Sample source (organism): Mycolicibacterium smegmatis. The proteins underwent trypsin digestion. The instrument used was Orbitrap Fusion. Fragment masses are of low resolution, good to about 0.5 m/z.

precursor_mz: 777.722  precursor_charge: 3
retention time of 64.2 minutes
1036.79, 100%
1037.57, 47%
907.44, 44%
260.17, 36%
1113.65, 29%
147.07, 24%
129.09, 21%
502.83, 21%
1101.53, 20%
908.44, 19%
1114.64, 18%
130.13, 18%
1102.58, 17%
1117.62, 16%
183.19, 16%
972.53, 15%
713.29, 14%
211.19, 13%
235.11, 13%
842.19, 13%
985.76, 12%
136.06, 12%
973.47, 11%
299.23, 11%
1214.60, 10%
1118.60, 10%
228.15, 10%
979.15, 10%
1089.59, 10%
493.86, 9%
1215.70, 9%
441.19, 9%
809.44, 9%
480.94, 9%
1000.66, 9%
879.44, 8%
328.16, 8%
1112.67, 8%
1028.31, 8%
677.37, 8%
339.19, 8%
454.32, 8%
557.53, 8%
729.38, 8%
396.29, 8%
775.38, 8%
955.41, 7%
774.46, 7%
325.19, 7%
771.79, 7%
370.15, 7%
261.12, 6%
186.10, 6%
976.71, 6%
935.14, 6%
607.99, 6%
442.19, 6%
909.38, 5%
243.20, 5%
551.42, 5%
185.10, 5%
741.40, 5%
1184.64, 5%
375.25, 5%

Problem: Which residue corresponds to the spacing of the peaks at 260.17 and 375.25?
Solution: A difference of 115.08 is observed; it matches aspartate (D), residue mass 115.03.

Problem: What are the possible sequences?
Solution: VYREETEPLLEYYRDDLK [0.99]

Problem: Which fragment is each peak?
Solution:
1036.79  b16 2+
907.44  b7
260.17  y2
147.07  y1
129.09  y1-H2O
502.83  b8 2+
1101.53  y8
908.44  b7 isotope
1102.58  y8 isotope
1117.62  b9
972.53  y7
713.29  y11 2+
235.11  a2
136.06  Y immonium
973.47  y7 isotope
1214.60  y9
1118.60  b9 isotope
979.15  b15 2+
1215.70  y9 isotope
809.44  y6
879.44  a7
677.37  b5
339.19  b5 2+
454.32  b7 2+
955.41  y7-NH3
771.79  precursor-H2O 3+
607.99  y9 2+
243.20  y2-NH3
551.42  y8 2+
375.25  y3

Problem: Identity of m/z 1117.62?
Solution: The peak at m/z 1117.62 is assigned to b9, which represents the first 9 residues (VYREETEPL), charge 1+.